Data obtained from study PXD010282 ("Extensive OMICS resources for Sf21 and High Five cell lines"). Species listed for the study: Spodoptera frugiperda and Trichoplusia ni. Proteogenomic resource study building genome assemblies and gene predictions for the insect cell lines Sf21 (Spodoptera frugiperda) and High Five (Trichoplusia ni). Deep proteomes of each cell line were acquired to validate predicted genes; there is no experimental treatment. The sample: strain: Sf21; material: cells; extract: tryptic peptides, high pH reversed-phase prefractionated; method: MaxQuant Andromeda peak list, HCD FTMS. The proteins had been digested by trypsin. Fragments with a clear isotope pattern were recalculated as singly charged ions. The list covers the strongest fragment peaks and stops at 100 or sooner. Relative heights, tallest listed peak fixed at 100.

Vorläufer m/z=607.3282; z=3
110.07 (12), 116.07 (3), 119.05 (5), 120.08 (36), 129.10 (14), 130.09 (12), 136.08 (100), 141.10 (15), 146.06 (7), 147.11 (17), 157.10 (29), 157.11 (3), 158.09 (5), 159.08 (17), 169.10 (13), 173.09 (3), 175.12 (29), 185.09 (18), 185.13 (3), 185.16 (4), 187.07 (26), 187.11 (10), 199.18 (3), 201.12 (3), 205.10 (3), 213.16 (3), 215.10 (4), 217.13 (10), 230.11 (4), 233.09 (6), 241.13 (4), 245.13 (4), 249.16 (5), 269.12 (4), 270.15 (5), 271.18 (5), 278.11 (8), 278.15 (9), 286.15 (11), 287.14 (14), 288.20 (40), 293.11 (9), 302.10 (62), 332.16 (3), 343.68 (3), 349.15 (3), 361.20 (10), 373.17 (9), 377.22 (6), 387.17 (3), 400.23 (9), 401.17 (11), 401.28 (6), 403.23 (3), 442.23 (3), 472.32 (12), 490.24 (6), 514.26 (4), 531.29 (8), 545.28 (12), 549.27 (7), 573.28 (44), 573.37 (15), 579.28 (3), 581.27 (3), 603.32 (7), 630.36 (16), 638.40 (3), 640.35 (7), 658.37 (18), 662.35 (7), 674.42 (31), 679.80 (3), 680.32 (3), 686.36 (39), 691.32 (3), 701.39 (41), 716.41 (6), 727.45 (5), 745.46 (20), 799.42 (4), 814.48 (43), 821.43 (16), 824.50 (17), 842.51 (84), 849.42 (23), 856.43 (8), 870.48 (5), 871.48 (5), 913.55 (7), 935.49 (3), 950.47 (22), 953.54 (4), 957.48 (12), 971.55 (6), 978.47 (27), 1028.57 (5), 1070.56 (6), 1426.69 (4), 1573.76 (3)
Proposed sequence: REPW(kyn)LYEPATTALLR [probable]
Elemental formula: C83H130N22O24
Theoretical neutral mass: 1818.9628 Da
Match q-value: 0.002
Precursor neutral mass: 1818.963 Da
Residues whose order the peaks leave open: R1-E2, P3-W4
Identified fragments:
| m/z | ion |
|---|---|
| 136.08 | Y immonium |
| 141.10 | int. PA-CO |
| 157.11 | y1-H2O |
| 158.09 | y1-NH3 |
| 169.10 | int. PA |
| 173.09 | int. AT |
| 175.12 | y1 |
| 185.13 | int. AL |
| 269.12 | b2-NH3 |
| 270.15 | int. PAT |
| 271.18 | y2-NH3 |
| 286.15 | b2 |
| 288.20 | y2 |
| 293.11 | int. YE |
| 343.68 | b5^2 |
| 401.28 | y3 |
| 442.23 | int. PATTA |
| 472.32 | y4 |
| 545.28 | a4 |
| 573.28 | b4 |
| 573.37 | y5 |
| 658.37 | a5 |
| 674.42 | y6 |
| 686.36 | b5 |
| 727.45 | y7-H2O |
| 745.46 | y7 |
| 821.43 | a6 |
| 824.50 | y8-H2O |
| 842.51 | y8 |
| 849.42 | b6 |
| 950.47 | a7 |
| 953.54 | y9-H2O |
| 971.55 | y9 |
| 978.47 | b7 |